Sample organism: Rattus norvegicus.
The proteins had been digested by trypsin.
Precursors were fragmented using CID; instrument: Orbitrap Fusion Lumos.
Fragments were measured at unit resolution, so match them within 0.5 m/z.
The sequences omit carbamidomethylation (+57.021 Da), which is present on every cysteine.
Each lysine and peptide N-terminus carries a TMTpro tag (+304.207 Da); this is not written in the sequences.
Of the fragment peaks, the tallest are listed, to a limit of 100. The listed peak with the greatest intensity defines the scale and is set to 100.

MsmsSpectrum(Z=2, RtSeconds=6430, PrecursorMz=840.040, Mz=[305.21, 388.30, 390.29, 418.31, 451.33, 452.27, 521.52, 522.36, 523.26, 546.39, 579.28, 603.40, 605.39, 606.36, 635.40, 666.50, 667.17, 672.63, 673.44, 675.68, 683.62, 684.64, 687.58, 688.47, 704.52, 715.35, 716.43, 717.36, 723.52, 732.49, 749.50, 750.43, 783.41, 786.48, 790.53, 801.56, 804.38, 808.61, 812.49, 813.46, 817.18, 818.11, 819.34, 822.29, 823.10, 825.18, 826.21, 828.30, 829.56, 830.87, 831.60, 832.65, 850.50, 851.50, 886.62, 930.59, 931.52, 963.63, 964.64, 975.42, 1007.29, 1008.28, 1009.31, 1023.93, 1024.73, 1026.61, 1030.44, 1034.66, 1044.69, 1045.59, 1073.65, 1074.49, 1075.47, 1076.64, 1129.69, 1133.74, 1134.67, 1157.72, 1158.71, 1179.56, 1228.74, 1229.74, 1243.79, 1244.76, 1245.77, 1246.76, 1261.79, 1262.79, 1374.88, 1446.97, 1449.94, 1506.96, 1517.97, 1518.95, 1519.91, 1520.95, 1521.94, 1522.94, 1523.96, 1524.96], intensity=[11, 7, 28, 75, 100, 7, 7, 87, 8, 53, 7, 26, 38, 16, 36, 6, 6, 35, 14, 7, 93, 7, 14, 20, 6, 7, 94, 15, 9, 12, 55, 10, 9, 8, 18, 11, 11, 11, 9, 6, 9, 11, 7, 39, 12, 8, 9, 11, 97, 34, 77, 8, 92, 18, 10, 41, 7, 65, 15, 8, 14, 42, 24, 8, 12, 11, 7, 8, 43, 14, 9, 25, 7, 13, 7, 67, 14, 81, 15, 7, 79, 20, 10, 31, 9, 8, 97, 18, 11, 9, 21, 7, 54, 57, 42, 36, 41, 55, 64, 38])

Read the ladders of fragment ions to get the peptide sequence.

In neutral form, the 2+ precursor at m/z 840.040 has a mass of 1678.065 Da.

Reading the y ions from the C-terminus, with water plus a proton (19.018) as the start:
y1 451.33: +432.31 = K(+304.21)
y2 522.36: +71.03 = A
y3 635.40: +113.04 = L/I
y4 749.50: +114.10 = N
y5 850.50: +101.00 = T
y6 963.63: +113.13 = L/I
y7 1076.64: +113.01 = L/I
y8 1133.74: +57.10 = G
y9 1261.79: +128.05 = Q
From the last y ion to the whole peptide (MH+): 417.28 = L/I with the terminal +304.21

The b ions, taken from the N-terminus, build up from a proton (1.007):
b1 418.31: +417.30 = L/I with the terminal +304.21
b2 546.39: +128.08 = Q
b3 603.40: +57.01 = G
b4 716.43: +113.03 = L/I
b5 829.56: +113.13 = L/I
b6 930.59: +101.03 = T
b7 1044.69: +114.10 = N
b8 1157.72: +113.03 = L/I
b9 1228.74: +71.02 = A
Step from the last b ion to MH+ less water: 432.32 = K(+304.21)

Result: IQGLITNLAK, 1678.064 Da (calculated). Caveat: nothing in these steps tells L from I.

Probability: 99%
Matched peaks:
a1	390.29
b1	418.31
y1	451.33
y1 isotope	452.27
y2	522.36
y2 isotope	523.26
b2	546.39
b3	603.40
y3	635.40
a4	688.47
b4	716.43
b4 isotope	717.36
y4-NH3	732.49
y4	749.50
y4 isotope	750.43
a5	801.56
b5-NH3	812.49
b5	829.56
precursor-H2O(2+)	830.87
y5	850.50
y5 isotope	851.50
b6	930.59
b6 isotope	931.52
y6	963.63
y6 isotope	964.64
b7-H2O	1026.61
b7	1044.69
b7 isotope	1045.59
y7	1076.64
a8	1129.69
y8	1133.74
y8 isotope	1134.67
b8	1157.72
b8 isotope	1158.71
b9	1228.74
b9 isotope	1229.74
y9-H2O	1243.79
y9	1261.79
y9 isotope	1262.79